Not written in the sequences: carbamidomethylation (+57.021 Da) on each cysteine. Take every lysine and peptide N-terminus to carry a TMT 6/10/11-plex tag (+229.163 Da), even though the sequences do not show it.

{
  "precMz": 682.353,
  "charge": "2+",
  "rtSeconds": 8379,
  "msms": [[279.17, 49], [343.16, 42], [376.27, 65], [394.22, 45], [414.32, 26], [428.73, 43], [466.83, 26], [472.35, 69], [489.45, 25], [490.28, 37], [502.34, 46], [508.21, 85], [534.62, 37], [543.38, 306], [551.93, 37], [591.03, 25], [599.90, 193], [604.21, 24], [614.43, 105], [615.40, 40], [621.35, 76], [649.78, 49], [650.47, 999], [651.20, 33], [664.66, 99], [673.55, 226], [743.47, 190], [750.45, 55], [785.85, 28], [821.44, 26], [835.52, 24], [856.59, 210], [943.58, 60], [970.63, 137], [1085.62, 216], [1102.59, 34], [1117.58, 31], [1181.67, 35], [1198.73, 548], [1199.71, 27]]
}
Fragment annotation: 279.17 -> y2, 394.22 -> y3, 508.21 -> y4, 621.35 -> y5, 750.45 -> y6, 821.44 -> y7, 414.32 -> b2, 543.38 -> b3, 614.43 -> b4, 743.47 -> b5, 856.59 -> b6, 970.63 -> b7, 1085.62 -> b8, 1198.73 -> b9, 376.27 -> y3-H2O, 490.28 -> y4-H2O, 1181.67 -> b9-NH3, 673.55 -> p-H2O^2, 615.40 -> b4 isotope, 1199.71 -> b9 isotope
Best match: ALEAELNDLM(+15.99) (confidence 0.99)
Formula: C55[13C]4H99N12[15N]O21S | Explained intensity: 57% | Bond coverage: 8 of 9 | Protein match: RNA polymerase II subunit A C-terminal domain phosphatase (CTDP1, Q9Y5B0) | Precursor neutral mass: 1362.691 Da | Residues whose order the peaks leave open: A1-L2

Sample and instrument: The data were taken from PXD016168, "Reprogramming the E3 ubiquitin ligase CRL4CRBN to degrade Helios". Biological source: Homo sapiens. Experimental condition: run type: fraction series; strain: Jurkat; material: cells; health: T-cell acute lymphoblastic leukemia cell line; time: 4 hours; tmt channels: vehicle (DMSO) x3, ALV1 1 µM, ALV2 1 µM; fraction: 24. Protein digestion was performed with trypsin. MS/MS on Orbitrap Fusion Lumos, fragmentation by CID. Expect fragment mass errors of up to 0.5 m/z.